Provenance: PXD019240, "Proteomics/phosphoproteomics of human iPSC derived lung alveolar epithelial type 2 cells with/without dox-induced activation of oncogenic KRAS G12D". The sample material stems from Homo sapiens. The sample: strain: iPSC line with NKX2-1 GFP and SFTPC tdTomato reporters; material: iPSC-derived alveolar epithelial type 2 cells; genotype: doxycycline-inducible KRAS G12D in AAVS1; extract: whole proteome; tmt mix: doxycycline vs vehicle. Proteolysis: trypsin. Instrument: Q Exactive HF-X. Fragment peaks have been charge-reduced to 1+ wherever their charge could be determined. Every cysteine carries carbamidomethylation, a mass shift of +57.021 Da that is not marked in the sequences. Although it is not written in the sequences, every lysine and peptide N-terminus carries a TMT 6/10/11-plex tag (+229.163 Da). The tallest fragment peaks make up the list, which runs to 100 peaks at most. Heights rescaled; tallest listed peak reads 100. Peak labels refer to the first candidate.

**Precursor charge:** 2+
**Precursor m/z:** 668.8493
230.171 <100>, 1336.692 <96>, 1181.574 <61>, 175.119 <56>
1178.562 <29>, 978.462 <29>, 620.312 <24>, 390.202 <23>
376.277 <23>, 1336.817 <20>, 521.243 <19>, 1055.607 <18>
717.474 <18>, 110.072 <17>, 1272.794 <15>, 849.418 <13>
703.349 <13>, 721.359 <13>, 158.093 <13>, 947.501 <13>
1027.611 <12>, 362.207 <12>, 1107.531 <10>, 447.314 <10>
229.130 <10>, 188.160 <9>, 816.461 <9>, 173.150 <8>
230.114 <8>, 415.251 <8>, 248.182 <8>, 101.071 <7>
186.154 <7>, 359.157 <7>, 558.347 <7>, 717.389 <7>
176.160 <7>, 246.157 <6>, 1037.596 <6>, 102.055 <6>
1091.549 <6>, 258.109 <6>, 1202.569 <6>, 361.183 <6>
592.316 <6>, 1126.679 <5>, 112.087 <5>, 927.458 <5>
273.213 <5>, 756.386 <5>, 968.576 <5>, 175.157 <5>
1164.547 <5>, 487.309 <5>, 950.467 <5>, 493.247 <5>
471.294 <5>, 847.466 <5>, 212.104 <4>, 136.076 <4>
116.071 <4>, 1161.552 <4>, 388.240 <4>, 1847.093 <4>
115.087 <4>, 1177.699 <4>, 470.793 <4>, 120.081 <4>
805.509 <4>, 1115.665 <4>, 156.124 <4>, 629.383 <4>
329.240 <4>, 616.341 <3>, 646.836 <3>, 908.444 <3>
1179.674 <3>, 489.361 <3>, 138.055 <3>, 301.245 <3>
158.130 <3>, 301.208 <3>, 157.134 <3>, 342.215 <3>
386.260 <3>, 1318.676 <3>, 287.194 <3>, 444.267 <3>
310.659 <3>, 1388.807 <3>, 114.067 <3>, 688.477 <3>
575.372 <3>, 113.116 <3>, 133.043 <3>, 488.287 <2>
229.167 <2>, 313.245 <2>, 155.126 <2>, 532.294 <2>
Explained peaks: intact tag at 230.171 | precursor at 1336.692 | y1 at 175.119 | b6 at 978.462 | b3 at 620.312 | b1 at 390.202 | b2 at 521.243 | b5 at 849.418 | b4-H2O at 703.349 | b4 at 721.359 | y1-NH3 at 158.093 | y8 at 947.501 | a1 at 362.207 | y2-NH3 at 229.130 | y7 at 816.461 | Q immonium at 101.071 | int(TQE) at 359.157 | y6 at 717.389 | y2 at 246.157 | E immonium at 102.055 | b7 at 1091.549 | a3 at 592.316 | R-NH3 immonium at 112.087 | a6 at 950.467 | a2 at 493.247 | y5 at 616.341 | y3-NH3 at 342.215 | C(cam) immonium at 133.043 | y4 at 488.287
Proposed peptide: CMVTQELAR
Confidence: near certain, 99%
PTMs: only the fixed ones
Molecular formula: C52[13C]4H98N15[15N]O17S2
Calculated mass: 1335.6842 Da
Error: -0.1 ppm
Share of listed intensity explained: 51%
Bonds covered: 8 of 8
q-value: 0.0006
From protein: RBBP8 N-terminal-like protein (RBBP8NL, Q8NC74)
Organism: Homo sapiens